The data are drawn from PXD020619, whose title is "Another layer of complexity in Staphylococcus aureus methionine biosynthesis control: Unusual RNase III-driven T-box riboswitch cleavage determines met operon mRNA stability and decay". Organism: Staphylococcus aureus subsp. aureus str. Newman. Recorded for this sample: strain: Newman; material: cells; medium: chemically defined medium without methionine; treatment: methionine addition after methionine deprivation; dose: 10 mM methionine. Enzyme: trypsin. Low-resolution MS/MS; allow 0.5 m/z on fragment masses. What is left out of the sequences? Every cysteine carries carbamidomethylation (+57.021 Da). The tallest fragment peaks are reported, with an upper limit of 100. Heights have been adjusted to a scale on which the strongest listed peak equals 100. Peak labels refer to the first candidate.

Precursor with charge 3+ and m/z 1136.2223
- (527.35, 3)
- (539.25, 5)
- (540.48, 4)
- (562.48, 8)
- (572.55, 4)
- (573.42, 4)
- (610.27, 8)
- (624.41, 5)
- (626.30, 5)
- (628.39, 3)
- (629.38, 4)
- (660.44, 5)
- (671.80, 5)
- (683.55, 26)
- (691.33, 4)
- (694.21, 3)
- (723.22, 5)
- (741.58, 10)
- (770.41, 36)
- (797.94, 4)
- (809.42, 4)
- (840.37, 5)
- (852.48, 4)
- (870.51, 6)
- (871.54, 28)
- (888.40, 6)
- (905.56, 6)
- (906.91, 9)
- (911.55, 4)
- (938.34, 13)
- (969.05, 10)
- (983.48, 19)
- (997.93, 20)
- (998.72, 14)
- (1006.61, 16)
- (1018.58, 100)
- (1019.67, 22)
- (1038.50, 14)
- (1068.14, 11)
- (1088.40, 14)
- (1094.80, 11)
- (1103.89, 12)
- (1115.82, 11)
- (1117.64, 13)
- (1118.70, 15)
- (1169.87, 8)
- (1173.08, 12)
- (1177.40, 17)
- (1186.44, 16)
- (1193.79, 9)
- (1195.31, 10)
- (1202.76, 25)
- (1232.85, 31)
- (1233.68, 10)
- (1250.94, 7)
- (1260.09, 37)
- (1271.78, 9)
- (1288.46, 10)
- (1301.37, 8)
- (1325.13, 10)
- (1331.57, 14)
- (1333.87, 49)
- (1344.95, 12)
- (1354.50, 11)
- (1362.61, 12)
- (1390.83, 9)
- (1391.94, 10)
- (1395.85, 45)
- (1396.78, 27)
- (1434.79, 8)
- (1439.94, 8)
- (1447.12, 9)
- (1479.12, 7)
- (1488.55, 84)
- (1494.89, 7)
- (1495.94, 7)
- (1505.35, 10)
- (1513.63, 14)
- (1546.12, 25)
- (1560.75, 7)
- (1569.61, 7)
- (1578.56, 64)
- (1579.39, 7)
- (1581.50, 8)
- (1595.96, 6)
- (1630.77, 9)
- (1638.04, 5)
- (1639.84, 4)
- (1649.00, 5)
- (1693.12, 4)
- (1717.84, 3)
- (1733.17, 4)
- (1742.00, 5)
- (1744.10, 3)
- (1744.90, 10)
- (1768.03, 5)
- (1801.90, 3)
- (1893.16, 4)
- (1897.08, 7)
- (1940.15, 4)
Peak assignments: 539.25 -> y5, 626.30 -> y6, 628.39 -> b6, 683.55 -> y7, 741.58 -> b7, 770.41 -> y8, 870.51 -> b8-18, 871.54 -> y9, 888.40 -> b8, 906.91 -> b16^2, 997.93 -> b18-18^2 or b18-17^2, 1006.61 -> b18^2, 1018.58 -> y10, 1019.67 -> y10+i, 1038.50 -> y19^2, 1088.40 -> b19^2, 1186.44 -> b21-18^2, 1193.79 -> y22-18^2, 1195.31 -> b21^2, 1202.76 -> y22^2, 1232.85 -> y12, 1233.68 -> y12+i, 1260.09 -> y23^2, 1331.57 -> b12, 1333.87 -> y24^2, 1362.61 -> b24^2, 1395.85 -> y13, 1396.78 -> y13+i, 1434.79 -> b26^2, 1439.94 -> y26^2, 1488.55 -> y27^2, 1494.89 -> y14, 1495.94 -> y14+i, 1513.63 -> b28^2, 1546.12 -> y28^2, 1578.56 -> b29^2, 1595.96 -> y15, 1940.15 -> y18
Match: TSQDPVIFDSQIK(+8.01)DNDTVYTIFTSGSTGEPK(+8.01)
How sure: almost certain
Modified residues: a heavy SILAC label on K13 and a heavy SILAC label on K31 | Molecular formula: C136[13C]12H228N32[15N]4O55 | Error: +0.5 ppm | Matched intensity: 64% | Species: Staphylococcus aureus | Precursor neutral mass: 3405.645 Da